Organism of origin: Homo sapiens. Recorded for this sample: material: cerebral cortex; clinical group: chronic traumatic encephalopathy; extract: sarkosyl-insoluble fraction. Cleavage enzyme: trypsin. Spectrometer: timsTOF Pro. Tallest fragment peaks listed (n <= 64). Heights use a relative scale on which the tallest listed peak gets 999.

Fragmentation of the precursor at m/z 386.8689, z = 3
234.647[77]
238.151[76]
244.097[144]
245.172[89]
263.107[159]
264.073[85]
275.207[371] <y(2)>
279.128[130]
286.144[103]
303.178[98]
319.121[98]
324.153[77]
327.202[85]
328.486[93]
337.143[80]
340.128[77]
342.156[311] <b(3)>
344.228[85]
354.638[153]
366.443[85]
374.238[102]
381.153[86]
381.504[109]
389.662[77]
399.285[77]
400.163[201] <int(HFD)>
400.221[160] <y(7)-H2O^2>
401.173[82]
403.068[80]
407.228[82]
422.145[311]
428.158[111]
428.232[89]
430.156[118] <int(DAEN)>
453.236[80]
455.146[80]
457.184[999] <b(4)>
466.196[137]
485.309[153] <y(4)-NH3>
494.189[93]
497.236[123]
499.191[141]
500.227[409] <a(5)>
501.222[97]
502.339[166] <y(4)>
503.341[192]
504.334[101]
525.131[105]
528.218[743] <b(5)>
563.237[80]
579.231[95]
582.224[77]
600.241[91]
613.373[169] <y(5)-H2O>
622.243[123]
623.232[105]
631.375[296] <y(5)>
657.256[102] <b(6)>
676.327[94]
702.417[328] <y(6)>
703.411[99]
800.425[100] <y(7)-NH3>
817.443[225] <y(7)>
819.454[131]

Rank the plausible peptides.
GHFDAENIKK - confident, 98%

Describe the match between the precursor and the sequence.
Computed m/z 386.8683, giving +1.7 ppm error.